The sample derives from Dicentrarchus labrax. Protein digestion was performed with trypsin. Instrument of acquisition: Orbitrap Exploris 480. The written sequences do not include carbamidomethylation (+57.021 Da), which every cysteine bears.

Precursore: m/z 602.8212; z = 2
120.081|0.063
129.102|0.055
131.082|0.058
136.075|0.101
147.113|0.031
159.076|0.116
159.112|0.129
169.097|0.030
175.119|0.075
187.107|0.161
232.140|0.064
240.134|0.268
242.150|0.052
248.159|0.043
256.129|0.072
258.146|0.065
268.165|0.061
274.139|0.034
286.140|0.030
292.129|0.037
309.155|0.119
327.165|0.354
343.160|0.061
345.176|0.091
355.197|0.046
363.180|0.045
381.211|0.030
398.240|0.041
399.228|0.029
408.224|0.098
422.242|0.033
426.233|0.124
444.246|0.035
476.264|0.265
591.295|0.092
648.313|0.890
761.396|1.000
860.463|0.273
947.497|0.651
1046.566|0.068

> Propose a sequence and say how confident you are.
ASVSVLGDLMGR
Est. probability: 99%
Next best: none

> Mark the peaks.
131.082,a2+
159.076,b2+
159.112,int. SV-CO
169.097,int. SV-H2O
175.119,y1+
187.107,int. SV
232.140,y2+
240.134,b3-H2O+
256.129,int. SVS-H2O
258.146,b3+
274.139,int. SVS
286.140,int. LGD
327.165,b4-H2O+
345.176,b4+
363.180,y3+
426.233,b5-H2O+
444.246,b5+
476.264,y4+
591.295,y5+
648.313,y6+
761.396,y7+
860.463,y8+
947.497,y9+
1046.566,y10+

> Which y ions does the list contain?
y1, y2, y3, y4, y5, y6, y7, y8, y9 and y10.

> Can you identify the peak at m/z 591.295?
The ion y5+ accounts for m/z 591.295: the last 5 residues (DLMGR), charge 1+.

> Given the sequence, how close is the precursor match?
The calculated value is m/z 602.8214, and the resulting error is -0.3 ppm.